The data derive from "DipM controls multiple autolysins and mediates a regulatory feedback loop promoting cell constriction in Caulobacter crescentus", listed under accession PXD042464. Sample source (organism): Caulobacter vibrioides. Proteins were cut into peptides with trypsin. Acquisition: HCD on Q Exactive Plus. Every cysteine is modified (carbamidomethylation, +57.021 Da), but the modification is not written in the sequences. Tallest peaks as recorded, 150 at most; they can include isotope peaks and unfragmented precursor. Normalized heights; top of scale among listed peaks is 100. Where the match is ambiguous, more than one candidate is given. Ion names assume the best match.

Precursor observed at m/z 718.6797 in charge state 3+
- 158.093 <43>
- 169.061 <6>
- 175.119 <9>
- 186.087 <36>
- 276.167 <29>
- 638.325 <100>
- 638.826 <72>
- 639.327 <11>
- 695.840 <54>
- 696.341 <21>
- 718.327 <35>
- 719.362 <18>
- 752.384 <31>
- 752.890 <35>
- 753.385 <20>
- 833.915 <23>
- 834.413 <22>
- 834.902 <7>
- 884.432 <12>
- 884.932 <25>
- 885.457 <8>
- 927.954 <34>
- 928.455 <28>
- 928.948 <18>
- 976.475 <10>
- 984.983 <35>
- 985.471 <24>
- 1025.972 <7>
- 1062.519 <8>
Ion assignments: y1 +R = 175.119; y2 +T = 276.167; y9 = 1062.519; y11++ +GR = 638.325; y12++ +N[Deamidated] = 695.840; y13++ +L = 752.384; y14++ +Y = 833.915; y15++ +T = 884.432; y16++ +S = 927.954; y17++ +N = 984.983; b2 +NA = 186.087; b2-NH3 = 169.061; a2 = 158.093; y11++ M+1 = 638.826; y11++ M+2 = 639.327; y12++ M+1 = 696.341; y13++ M+1 = 752.890; y13++ M+2 = 753.385; y14++ M+1 = 834.413; y15++ M+1 = 884.932; y16++ M+1 = 928.455
Assignment: NANSTYLN[Deamidated]GRPFGENLETR 99%
Chemical formula: C91H140N28O33; Intensity explained: 84%; From protein: Glucokinase (CCNA_02549, A0A0H3CAT2); Species: Caulobacter vibrioides; Precursor neutral mass: 2153.017 Da